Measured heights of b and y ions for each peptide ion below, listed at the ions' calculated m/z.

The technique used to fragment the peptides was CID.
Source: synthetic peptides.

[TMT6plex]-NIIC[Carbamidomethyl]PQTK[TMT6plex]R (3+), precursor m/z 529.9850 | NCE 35
> m=175.1190 i=25 y1
> m=266.6920 i=8 y2(2+)
> m=317.2159 i=4 y3(2+)
> m=344.2131 i=42 b1
> m=429.7716 i=42 y5(2+)
> m=457.2972 i=62 b2
> m=509.7869 i=38 y6(2+)
> m=566.3289 i=46 y7(2+)
> m=570.3813 i=79 b3
> m=622.8710 i=75 y8(2+)
> m=633.4245 i=12 y3
> m=707.4180 i=100 b8(2+)
> m=730.4119 i=54 b4
> m=858.5359 i=21 y5
> m=1018.5665 i=8 y6

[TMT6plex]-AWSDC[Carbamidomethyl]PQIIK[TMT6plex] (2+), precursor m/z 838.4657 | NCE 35
> m=301.2073 i=11 b1
> m=376.2757 i=29 y1
> m=414.2812 i=7 y5(2+)
> m=487.2866 i=15 b2
> m=489.3598 i=21 y2
> m=574.3187 i=9 b3
> m=602.4438 i=12 y3
> m=688.3657 i=9 y9(2+)
> m=689.3456 i=100 b4
> m=730.5024 i=7 y4
> m=827.5552 i=24 y5
> m=849.3763 i=16 b5
> m=946.4290 i=2 b6
> m=987.5859 i=77 y6
> m=1074.4875 i=13 b7
> m=1102.6128 i=7 y7
> m=1187.5717 i=19 b8
> m=1189.6448 i=18 y8
> m=1300.6558 i=25 b9
> m=1375.7241 i=12 y9

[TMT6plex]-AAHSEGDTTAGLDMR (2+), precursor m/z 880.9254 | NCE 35
> m=301.2073 i=10 b1
> m=306.1594 i=75 y2
> m=372.2444 i=20 b2
> m=421.1864 i=3 y3
> m=449.2168 i=3 b7(2+)
> m=499.7407 i=2 b8(2+)
> m=509.3033 i=16 b3
> m=550.2645 i=1 b9(2+)
> m=591.2919 i=6 y5
> m=596.3354 i=9 b4
> m=614.2938 i=9 b11(2+)
> m=662.3290 i=6 y6
> m=695.3068 i=6 y13(2+)
> m=725.3780 i=24 b5
> m=728.3493 i=10 b13(2+)
> m=730.8254 i=7 y14(2+)
> m=763.3767 i=9 y7
> m=782.3994 i=8 b6
> m=793.8696 i=3 b14(2+)
> m=864.4244 i=85 y8
> m=897.4264 i=68 b7
> m=979.4513 i=5 y9
> m=998.4741 i=4 b8
> m=1036.4728 i=24 y10
> m=1099.5217 i=2 b9
> m=1165.5154 i=9 y11
> m=1170.5588 i=11 b10
> m=1227.5803 i=4 b11
> m=1252.5474 i=29 y12
> m=1340.6644 i=9 b12
> m=1389.6063 i=16 y13
> m=1455.6913 i=100 b13
> m=1460.6434 i=7 y14
> m=1586.7318 i=5 b14

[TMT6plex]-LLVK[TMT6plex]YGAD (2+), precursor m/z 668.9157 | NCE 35
> m=343.2543 i=40 b1
> m=425.1667 i=2 y4
> m=456.3383 i=100 b2
> m=456.8360 i=30 b4(2+)
> m=497.7922 i=4 y7(2+)
> m=538.3676 i=61 b5(2+)
> m=555.4067 i=34 b3
> m=566.8784 i=97 b6(2+)
> m=602.3969 i=92 b7(2+)
> m=782.4246 i=47 y5
> m=881.4930 i=48 y6
> m=912.6647 i=4 b4
> m=994.5771 i=64 y7

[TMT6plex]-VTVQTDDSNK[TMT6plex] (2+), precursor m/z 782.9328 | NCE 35
> m=329.2386 i=25 b1
> m=376.2757 i=17 y1
> m=430.2863 i=23 b2
> m=490.3187 i=8 y2
> m=518.7590 i=1 y7(2+)
> m=529.3547 i=22 b3
> m=568.2933 i=2 y8(2+)
> m=577.3507 i=100 y3
> m=618.8171 i=1 y9(2+)
> m=657.4133 i=26 b4
> m=692.3776 i=59 y4
> m=758.4610 i=14 b5
> m=807.4046 i=14 y5
> m=873.4879 i=49 b6
> m=908.4523 i=32 y6
> m=988.5148 i=72 b7
> m=1036.5109 i=19 y7
> m=1075.5469 i=4 b8
> m=1135.5792 i=16 y8
> m=1189.5898 i=8 b9
> m=1236.6270 i=44 y9

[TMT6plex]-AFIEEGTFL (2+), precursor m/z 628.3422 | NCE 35
> m=279.1703 i=44 y2
> m=561.3598 i=12 b3
> m=566.2820 i=25 y5
> m=690.4024 i=25 b4
> m=695.3246 i=6 y6
> m=819.4450 i=12 b5
> m=876.4664 i=6 b6
> m=977.5141 i=100 b7

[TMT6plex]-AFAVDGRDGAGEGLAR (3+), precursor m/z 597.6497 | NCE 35
> m=301.2073 i=1 b1
> m=416.2616 i=4 y4
> m=473.7690 i=2 b7(2+)
> m=519.3129 i=2 b3
> m=529.7705 i=100 y11(2+)
> m=531.2825 i=6 b8(2+)
> m=587.2840 i=1 y12(2+)
> m=618.3813 i=1 b4
> m=673.3628 i=1 y7
> m=688.3438 i=5 b12(2+)
> m=716.8546 i=2 b13(2+)
> m=730.3842 i=4 y8
> m=733.4082 i=37 b5
> m=745.8710 i=2 y15(2+)
> m=773.3966 i=4 b14(2+)
> m=808.9152 i=5 b15(2+)
> m=845.4112 i=2 y9

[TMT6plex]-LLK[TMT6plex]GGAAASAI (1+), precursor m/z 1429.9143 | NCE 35
> m=456.3383 i=5 b2
> m=813.5963 i=59 b3
> m=870.6177 i=21 b4
> m=927.6392 i=26 b5
> m=974.5832 i=28 y9
> m=998.6763 i=67 b6
> m=1069.7134 i=96 b7
> m=1087.6672 i=34 y10
> m=1140.7505 i=100 b8
> m=1227.7825 i=80 b9
> m=1298.8197 i=82 b10

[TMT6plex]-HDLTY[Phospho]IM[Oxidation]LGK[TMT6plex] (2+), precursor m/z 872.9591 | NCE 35
> m=367.2291 i=16 b1
> m=376.2757 i=100 y1
> m=433.2972 i=34 y2
> m=470.2124 i=3 b5(2+)
> m=482.2561 i=91 b2
> m=525.2689 i=2 y6(2+)
> m=546.3813 i=16 y3
> m=575.7927 i=4 y7(2+)
> m=595.3401 i=17 b3
> m=600.2721 i=2 b7(2+)
> m=632.3347 i=1 y8(2+)
> m=656.8141 i=3 b8(2+)
> m=685.3249 i=4 b9(2+)
> m=689.8481 i=4 y9(2+)
> m=693.4167 i=19 y4
> m=696.3878 i=10 b4
> m=806.5007 i=23 y5
> m=939.4175 i=9 b5
> m=1049.5304 i=9 y6
> m=1052.5016 i=23 b6
> m=1150.5781 i=16 y7
> m=1199.5370 i=41 b7
> m=1263.6621 i=50 y8
> m=1312.6210 i=13 b8
> m=1369.6425 i=41 b9
> m=1378.6891 i=13 y9

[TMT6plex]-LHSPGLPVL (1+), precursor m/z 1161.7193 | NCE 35
> m=343.2543 i=3 b1
> m=480.3132 i=19 b2
> m=567.3452 i=50 b3
> m=595.3813 i=13 y6
> m=664.3979 i=2 b4
> m=682.4134 i=5 y7
> m=721.4194 i=20 b5
> m=819.4723 i=16 y8
> m=834.5035 i=100 b6
> m=931.5563 i=5 b7
> m=1030.6246 i=65 b8

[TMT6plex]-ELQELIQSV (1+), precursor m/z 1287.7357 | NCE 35
> m=472.2969 i=5 b2
> m=600.3555 i=14 b3
> m=729.3980 i=47 b4
> m=842.4821 i=84 b5
> m=955.5662 i=100 b6
> m=1083.6248 i=82 b7
> m=1170.6567 i=36 b8

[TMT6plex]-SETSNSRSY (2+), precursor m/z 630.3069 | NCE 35
> m=182.0812 i=2 y1
> m=269.1132 i=11 y2
> m=317.2022 i=13 b1
> m=357.1643 i=2 y6(2+)
> m=407.6881 i=6 y7(2+)
> m=425.2143 i=4 y3
> m=446.2448 i=42 b2
> m=472.2094 i=2 y8(2+)
> m=496.2539 i=100 b7(2+)
> m=512.2463 i=9 y4
> m=539.7700 i=60 b8(2+)
> m=547.2925 i=21 b3
> m=634.3245 i=9 b4
> m=713.3213 i=13 y6
> m=748.3675 i=32 b5
> m=814.3690 i=55 y7
> m=835.3995 i=21 b6
> m=943.4116 i=13 y8

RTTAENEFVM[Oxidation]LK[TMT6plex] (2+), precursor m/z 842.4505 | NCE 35
> m=359.2037 i=3 b3
> m=376.2757 i=97 y1
> m=401.6881 i=35 b7(2+)
> m=430.2408 i=93 b4
> m=475.2223 i=3 b8(2+)
> m=489.3598 i=2 y2
> m=506.2910 i=7 y6(2+)
> m=559.2834 i=2 b5
> m=563.3124 i=4 y7(2+)
> m=598.2742 i=5 b10(2+)
> m=636.3952 i=2 y3
> m=654.8163 i=38 b11(2+)
> m=673.3264 i=73 b6
> m=713.8761 i=4 y10(2+)
> m=735.4636 i=8 y4
> m=802.3690 i=78 b7
> m=882.5320 i=67 y5
> m=949.4374 i=8 b8
> m=1011.5746 i=73 y6
> m=1048.5059 i=1 b9
> m=1125.6176 i=29 y7
> m=1254.6602 i=100 y8
> m=1308.6252 i=72 b11
> m=1325.6973 i=4 y9
> m=1426.7449 i=1 y10
> m=1527.7926 i=60 y11

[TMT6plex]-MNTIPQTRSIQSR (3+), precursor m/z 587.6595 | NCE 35
> m=175.1190 i=4 y1
> m=262.1510 i=4 y2
> m=361.2107 i=15 b1
> m=373.7170 i=4 y6(2+)
> m=390.2096 i=4 y3
> m=424.2408 i=4 y7(2+)
> m=475.2536 i=21 b2
> m=488.2701 i=2 y8(2+)
> m=503.2936 i=11 y4
> m=536.7965 i=30 y9(2+)
> m=576.3013 i=100 b3
> m=590.3256 i=4 y5
> m=593.3386 i=4 y10(2+)
> m=629.8424 i=6 b9(2+)
> m=643.8624 i=19 y11(2+)
> m=686.3845 i=13 b10(2+)
> m=689.3854 i=74 b4
> m=700.8839 i=60 y12(2+)
> m=750.4137 i=47 b11(2+)
> m=786.4381 i=4 b5
> m=793.9297 i=66 b12(2+)
> m=914.4967 i=4 b6
> m=1072.5858 i=4 y9